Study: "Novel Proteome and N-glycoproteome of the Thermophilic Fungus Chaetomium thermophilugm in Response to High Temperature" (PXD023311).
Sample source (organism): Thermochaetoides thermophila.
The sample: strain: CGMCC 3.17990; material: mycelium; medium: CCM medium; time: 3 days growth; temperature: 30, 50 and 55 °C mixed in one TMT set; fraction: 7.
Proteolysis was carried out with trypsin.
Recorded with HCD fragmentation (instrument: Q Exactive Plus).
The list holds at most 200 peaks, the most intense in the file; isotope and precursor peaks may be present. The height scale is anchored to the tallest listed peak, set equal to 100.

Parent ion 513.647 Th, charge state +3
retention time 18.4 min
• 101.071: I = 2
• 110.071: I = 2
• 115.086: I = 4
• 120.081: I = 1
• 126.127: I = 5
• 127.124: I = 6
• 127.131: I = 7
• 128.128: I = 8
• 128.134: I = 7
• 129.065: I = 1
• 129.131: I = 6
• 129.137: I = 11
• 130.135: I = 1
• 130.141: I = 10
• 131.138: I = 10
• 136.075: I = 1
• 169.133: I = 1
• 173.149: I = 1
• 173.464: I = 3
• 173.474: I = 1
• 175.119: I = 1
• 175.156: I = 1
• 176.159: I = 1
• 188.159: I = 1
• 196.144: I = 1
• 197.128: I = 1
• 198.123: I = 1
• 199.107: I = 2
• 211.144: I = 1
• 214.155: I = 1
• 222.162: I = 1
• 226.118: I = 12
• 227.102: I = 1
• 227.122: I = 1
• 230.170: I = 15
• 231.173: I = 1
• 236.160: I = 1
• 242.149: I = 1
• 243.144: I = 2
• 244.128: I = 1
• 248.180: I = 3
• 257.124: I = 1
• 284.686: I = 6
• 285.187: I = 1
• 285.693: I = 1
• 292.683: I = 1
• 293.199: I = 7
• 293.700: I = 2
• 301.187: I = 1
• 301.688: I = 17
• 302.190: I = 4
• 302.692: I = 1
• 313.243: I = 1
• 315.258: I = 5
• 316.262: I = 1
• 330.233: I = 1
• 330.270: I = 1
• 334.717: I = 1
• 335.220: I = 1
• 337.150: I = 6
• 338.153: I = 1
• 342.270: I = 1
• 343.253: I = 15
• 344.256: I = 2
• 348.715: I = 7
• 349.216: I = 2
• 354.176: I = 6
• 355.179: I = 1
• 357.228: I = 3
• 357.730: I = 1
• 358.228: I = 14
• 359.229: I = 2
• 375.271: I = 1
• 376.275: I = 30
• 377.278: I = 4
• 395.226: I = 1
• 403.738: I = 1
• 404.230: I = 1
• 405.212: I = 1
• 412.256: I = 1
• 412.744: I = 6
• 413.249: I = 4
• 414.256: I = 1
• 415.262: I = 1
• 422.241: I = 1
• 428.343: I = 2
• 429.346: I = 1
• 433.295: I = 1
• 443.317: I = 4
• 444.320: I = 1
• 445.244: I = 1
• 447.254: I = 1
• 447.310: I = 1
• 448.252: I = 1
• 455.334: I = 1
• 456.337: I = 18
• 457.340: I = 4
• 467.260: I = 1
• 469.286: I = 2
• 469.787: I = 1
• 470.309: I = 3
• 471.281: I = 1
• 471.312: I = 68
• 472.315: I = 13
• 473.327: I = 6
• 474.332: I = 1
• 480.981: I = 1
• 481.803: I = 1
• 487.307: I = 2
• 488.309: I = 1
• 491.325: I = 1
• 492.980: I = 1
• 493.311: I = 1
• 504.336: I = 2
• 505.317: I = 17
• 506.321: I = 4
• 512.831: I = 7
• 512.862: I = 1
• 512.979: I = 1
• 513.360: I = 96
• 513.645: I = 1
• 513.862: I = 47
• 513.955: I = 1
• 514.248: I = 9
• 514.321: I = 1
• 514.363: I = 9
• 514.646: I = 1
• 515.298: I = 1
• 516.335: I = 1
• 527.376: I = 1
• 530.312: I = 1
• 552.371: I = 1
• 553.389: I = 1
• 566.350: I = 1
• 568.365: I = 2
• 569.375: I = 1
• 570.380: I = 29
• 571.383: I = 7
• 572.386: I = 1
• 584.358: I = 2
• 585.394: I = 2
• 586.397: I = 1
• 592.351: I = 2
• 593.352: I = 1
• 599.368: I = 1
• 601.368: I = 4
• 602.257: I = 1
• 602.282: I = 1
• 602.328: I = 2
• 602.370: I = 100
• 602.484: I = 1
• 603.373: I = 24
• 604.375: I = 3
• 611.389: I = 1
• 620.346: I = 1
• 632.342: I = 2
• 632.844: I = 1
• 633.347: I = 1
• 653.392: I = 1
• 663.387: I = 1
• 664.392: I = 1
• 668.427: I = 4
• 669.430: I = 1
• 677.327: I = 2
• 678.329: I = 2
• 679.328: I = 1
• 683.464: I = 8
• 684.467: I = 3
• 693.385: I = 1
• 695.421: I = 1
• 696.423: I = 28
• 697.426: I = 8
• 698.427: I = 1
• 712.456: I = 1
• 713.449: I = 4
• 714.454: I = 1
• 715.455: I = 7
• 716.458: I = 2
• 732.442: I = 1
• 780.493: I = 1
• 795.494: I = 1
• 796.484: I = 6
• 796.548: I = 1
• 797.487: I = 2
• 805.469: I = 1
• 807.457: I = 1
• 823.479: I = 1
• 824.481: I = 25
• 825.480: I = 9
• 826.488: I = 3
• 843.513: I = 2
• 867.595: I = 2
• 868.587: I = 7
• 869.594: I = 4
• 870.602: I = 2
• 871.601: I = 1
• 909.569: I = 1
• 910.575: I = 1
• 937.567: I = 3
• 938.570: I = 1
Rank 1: (tmt)-QLPQQLPEK(tmt) (confident)
Modifications: a TMT 6/10/11-plex tag on the N-terminus and a TMT 6/10/11-plex tag on K9
Elemental formula: C64[13C]8H121N15[15N]2O19
Calculated monoisotopic mass: 1537.9234 Da
Matched intensity: 55%
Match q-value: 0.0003
From protein: Actin cytoskeleton-regulatory complex protein PAN1 (CTHT_0023240, G0S4R3)
Residues: 250-258
Species: Chaetomium thermophilum
Residues the ladder does not order: none
Fragment ions: Q immonium (101.071), tag reporter (126.127), tag reporter (127.124), tag reporter (127.131), tag reporter (128.128), tag reporter (128.134), tag reporter (129.131), tag reporter (129.137), tag reporter (130.135), tag reporter (130.141), tag reporter (131.138), int PQ-CO (198.123), int PE-CO (199.107), int LP (211.144), int QL-CO (214.155), int PQ (226.118), int PE (227.102), int PQ isotope (227.122), tag ion (230.170), tag ion isotope (231.173), int QL (242.149), int QQ (257.124), y3-H2O++ (292.683), y3++ (301.688), y3++ isotope (302.190), y3++ 2nd isotope (302.692), a1+ (330.233), int PQQ (354.176), int PQQ isotope (355.179), b1+ (358.228), b1+ isotope (359.229), y1+ (376.275), y1+ isotope (377.278), a2+ (443.317), a2+ isotope (444.320), int LPQQ (467.260), b2+ (471.312), b2+ isotope (472.315), y2-H2O+ (487.307), y2-H2O+ isotope (488.309), y2+ (505.317), y2+ isotope (506.321), p+++ (513.645), b3+ (568.365), y3-H2O+ (584.358), y3+ (602.370), y3+ isotope (603.373), y3+ 2nd isotope (604.375), a4+ (668.427), a4+ isotope (669.430), b4+ (696.423), b4+ isotope (697.426), b4+ 2nd isotope (698.427), y4+ (715.455), y4+ isotope (716.458), a5+ (796.484), a5+ isotope (797.487), b5-NH3+ (807.457), b5+ (824.481), b5+ isotope (825.480), b5+ 2nd isotope (826.488), y5+ (843.513), a6+ (909.569), a6+ isotope (910.575), b6+ (937.567), b6+ isotope (938.570)